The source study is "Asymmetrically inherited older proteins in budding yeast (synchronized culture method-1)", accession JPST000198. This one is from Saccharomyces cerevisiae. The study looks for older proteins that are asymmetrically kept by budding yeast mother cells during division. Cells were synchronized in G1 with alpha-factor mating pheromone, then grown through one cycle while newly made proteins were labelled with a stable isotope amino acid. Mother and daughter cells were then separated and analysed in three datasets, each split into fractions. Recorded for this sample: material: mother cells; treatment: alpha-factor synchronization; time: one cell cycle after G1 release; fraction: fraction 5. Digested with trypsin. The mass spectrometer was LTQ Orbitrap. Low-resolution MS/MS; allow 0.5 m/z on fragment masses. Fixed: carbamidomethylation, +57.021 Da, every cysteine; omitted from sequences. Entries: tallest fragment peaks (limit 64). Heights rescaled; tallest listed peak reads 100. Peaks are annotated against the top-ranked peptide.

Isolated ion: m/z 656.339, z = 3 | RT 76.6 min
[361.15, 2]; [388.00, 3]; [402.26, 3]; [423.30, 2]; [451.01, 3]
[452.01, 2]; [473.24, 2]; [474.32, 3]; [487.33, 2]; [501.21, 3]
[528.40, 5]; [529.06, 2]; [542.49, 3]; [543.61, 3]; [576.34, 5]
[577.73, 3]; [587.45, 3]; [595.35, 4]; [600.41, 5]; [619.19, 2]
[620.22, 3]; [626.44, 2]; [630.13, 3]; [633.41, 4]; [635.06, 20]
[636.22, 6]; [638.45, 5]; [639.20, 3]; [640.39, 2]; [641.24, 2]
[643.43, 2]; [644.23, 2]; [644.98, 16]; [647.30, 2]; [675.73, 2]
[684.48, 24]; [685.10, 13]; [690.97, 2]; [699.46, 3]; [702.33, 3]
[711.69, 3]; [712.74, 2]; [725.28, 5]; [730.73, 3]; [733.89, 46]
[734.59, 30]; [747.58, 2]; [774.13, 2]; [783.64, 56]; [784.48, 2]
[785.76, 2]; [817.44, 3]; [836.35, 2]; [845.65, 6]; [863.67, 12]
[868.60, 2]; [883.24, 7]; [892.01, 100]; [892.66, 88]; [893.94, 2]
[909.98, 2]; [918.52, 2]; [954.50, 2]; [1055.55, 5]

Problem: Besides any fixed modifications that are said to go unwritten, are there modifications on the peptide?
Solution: No modification to report.

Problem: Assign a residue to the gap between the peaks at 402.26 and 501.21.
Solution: Measured gap 98.95 versus residue mass 99.07: a match to valine (V).

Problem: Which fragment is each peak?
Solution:
474.32  y4
587.45  y5
702.33  y6
918.52  y8
1055.55  y9
528.40  y9(2+)
635.06  y11(2+)
733.89  y13(2+)
783.64  y14(2+)
863.67  y15(2+)
892.01  y16(2+)
402.26  b4
501.21  b5
600.41  b6
699.46  b7
690.97  b13(2+)
747.58  b14(2+)
684.48  y12(2+) or y6-18

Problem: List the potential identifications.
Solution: AIGCVVVNVHSEDIIEGR 99%